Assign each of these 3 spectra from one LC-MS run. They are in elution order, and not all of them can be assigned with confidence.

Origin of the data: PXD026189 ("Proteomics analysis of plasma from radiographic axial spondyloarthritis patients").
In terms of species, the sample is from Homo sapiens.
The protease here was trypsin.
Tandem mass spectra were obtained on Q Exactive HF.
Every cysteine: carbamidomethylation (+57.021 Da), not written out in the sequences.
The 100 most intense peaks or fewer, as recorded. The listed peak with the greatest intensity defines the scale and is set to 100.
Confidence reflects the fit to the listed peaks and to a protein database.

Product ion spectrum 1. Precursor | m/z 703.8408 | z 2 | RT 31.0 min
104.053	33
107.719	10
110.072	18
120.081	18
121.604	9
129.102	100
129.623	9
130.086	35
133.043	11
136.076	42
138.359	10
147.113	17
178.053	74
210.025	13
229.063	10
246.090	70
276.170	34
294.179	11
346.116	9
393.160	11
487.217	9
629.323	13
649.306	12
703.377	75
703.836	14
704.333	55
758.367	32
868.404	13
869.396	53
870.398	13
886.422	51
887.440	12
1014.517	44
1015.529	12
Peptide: MNFKQELN(-17.03)GNTK (less likely); or MNFKQELNGN(-17.03)TK (less likely)
The site of the modification is ambiguous.
Measured neutral mass: 1405.667 Da
Peak labels, taking the likeliest candidate: Imm-M = 104.053 | Imm-F = 120.081 | y1-18 = 129.102 | y1-17 = 130.086 | y1 = 147.113 | b2-17 = 229.063 | b2 = 246.090 | internal-FK = 276.170 | b3 = 393.160 | y6 = 629.323 | b5 = 649.306 | p^2 = 703.836 | y7 = 758.367 | y8-18 = 868.404 | y8-17 = 869.396 | y8-17 iso1 = 870.398 | y8 = 886.422 | y9 = 1014.517

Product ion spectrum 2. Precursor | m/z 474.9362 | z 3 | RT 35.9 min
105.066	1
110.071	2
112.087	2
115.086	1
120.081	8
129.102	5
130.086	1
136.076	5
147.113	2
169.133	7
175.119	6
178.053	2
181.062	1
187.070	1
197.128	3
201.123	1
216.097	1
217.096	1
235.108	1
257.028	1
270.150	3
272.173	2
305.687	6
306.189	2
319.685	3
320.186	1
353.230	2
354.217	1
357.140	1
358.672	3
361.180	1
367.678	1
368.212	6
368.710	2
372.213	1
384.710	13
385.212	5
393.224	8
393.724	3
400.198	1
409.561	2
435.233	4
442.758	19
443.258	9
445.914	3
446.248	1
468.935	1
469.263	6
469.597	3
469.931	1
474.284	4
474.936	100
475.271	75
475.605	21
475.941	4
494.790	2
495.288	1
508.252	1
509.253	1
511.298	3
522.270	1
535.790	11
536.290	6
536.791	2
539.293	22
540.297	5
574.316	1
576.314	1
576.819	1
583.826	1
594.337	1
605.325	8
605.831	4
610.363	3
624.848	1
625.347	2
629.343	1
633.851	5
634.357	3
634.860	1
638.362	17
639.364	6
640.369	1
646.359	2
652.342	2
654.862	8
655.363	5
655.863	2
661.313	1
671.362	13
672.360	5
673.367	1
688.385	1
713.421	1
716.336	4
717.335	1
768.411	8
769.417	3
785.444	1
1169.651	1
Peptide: unidentified
Measured neutral mass: 1421.787 Da

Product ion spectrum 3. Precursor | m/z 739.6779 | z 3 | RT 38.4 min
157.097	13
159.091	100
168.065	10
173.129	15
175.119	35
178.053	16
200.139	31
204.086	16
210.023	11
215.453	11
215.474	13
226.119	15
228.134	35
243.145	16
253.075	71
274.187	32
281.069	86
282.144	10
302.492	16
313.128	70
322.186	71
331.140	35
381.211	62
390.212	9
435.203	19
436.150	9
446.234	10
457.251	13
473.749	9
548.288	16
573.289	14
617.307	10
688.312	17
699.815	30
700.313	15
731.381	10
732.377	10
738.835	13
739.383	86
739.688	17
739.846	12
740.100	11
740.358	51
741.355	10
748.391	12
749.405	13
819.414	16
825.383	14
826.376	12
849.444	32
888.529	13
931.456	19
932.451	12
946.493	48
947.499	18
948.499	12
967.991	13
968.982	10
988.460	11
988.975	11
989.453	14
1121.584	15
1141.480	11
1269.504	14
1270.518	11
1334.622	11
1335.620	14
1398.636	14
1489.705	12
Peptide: GSWVNKFPVEM(+15.99)THN(+0.98)HNFR (more likely than not); or GSWVNKFPVEM(+15.99)THNHN(+0.98)FR (less likely)
The site of the modification is ambiguous.
Measured neutral mass: 2216.012 Da
Peak labels, taking the likeliest candidate: Imm-W = 159.091 | y1 = 175.119 | b3-18 = 313.128 | y2 = 322.186 | b3 = 331.140 | internal-NKF = 390.212 | y4 = 573.289 | y5 = 688.312 | y11^2 = 699.815 | y11^2 iso1 = 700.313 | b7 = 819.414 | y6 = 825.383 | y11-64 = 1334.622 | y11-64 iso1 = 1335.620